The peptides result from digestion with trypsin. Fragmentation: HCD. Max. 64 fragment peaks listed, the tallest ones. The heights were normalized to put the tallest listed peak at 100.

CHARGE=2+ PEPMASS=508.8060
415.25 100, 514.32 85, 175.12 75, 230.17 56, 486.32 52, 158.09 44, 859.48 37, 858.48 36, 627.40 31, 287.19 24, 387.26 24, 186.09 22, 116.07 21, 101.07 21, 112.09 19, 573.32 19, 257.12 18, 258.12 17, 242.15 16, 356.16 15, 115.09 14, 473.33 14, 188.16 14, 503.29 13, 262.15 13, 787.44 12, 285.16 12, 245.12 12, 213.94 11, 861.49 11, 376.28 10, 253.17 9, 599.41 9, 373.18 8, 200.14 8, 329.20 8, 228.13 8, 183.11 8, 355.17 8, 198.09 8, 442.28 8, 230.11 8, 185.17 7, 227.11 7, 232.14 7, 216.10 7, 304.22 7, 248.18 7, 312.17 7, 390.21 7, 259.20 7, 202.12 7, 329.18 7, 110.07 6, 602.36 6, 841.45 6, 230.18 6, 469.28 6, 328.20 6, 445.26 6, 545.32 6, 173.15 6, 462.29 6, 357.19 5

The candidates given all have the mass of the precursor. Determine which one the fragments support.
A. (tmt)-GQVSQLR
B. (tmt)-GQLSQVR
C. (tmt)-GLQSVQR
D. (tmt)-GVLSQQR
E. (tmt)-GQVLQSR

Candidate E: (tmt)-GQVLQSR. Number of matched b and y ions: 6 for A, 4 for B, 2 for C, 2 for D and 9 for E.

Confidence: almost certain, 99%
Annotation: b2+ (415.25), b3+ (514.32), y1+ (175.12), tag ion (230.17), a3+ (486.32), y1-NH3+ (158.09), b4+ (627.40), b1+ (287.19), a2+ (387.26), immonium Q (101.07), immonium R-NH3 (112.09), LQ internal (242.15), y4+ (503.29), y2+ (262.15), y2-NH3+ (245.12), a4+ (599.41), y3-NH3+ (373.18), QV-CO internal (200.14), QV internal (228.13), QS-H2O internal (198.09), QS internal (216.10), y3+ (390.21), a1+ (259.20), LQS internal (329.18), y5+ (602.36), QVLQ internal (469.28)